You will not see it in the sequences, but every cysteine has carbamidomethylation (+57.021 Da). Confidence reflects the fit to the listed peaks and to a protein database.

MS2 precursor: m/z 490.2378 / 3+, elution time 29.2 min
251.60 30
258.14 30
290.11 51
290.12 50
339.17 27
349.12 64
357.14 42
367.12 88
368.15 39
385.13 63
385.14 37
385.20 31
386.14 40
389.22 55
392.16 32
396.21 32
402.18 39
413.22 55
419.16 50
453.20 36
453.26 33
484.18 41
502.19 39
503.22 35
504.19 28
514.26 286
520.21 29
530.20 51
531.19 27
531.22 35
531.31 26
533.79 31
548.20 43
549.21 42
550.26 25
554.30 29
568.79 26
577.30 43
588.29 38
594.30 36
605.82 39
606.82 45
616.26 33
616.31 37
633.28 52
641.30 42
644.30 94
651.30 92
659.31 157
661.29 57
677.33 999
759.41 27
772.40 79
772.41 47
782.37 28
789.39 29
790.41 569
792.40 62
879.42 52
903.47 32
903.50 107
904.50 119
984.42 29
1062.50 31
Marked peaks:
y3 +HEK	413.22
y4 +T	514.26
y5 +Y	677.33
y5++	339.17
y6 +L	790.41
y7 +L	903.50
y8++ +Y	533.79
y9++ +S	577.30
y9+++	385.20
y10++ +G	605.82
y2-H2O	258.14
y5-H2O	659.31
y6-H2O	772.40
y9-NH3++	568.79
b4-H2O	385.14
b5-H2O	548.20
b6-H2O	661.29
int. THE	368.15
int. YTH	402.18
int. YTHE	531.22
y7 13C	904.50
Proposed sequence: EEGSYLLYTHEK, very strong
Modified residues: none | Monoisotopic mass: 1467.6882 Da | Error: +2.3 ppm | Bonds covered: 8 of 11 | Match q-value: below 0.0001 | Taxon: Chryseobacterium nematophagum

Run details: Organism: Chryseobacterium nematophagum. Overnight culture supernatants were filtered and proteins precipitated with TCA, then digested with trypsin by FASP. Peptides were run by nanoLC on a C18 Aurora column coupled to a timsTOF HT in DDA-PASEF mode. Experimental condition: material: culture supernatant (secreted proteins); genotype: wild type; time: overnight culture; extract: TCA precipitation. The digestion used trypsin. What were the spectra measured on? timsTOF HT.